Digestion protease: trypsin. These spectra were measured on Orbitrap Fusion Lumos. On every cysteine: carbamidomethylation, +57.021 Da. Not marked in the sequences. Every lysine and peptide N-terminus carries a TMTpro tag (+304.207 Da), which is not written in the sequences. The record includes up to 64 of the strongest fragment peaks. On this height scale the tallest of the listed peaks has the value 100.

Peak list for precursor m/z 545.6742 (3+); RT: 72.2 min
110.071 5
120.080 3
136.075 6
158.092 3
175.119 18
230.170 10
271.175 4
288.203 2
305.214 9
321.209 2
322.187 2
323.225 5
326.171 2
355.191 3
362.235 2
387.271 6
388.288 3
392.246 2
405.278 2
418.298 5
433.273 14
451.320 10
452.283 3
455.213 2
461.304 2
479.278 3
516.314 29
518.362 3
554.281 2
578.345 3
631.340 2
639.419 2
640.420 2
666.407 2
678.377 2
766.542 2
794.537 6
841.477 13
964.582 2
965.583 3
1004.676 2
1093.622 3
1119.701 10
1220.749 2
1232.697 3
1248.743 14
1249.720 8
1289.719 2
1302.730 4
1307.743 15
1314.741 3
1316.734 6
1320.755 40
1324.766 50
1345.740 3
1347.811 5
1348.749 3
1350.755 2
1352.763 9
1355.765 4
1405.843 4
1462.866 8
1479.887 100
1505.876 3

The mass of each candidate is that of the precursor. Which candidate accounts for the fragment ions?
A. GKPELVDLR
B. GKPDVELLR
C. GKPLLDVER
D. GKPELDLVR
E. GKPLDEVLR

GKPLDEVLR, labeled E. Matched b and y fragment ions: 6 for A, 6 for B, 6 for C, 6 for D and 12 for E.

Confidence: very high, 99%
Fragment annotation: 175.119 = y1+; 288.203 = y2+; 387.271 = y3+; 516.314 = y4+; 631.340 = y5+; 841.477 = y7+; 362.235 = b1+; 794.537 = b2+; 1004.676 = b4+; 1119.701 = b5+; 1248.743 = b6+; 1347.811 = b7+; 158.092 = y1-NH3+; 271.175 = y2-NH3+; 766.542 = a2+; 1220.749 = a6+; 326.171 = internal-PLD; 455.213 = internal-PLDE; 554.281 = internal-PLDEV; 305.214 = whole tag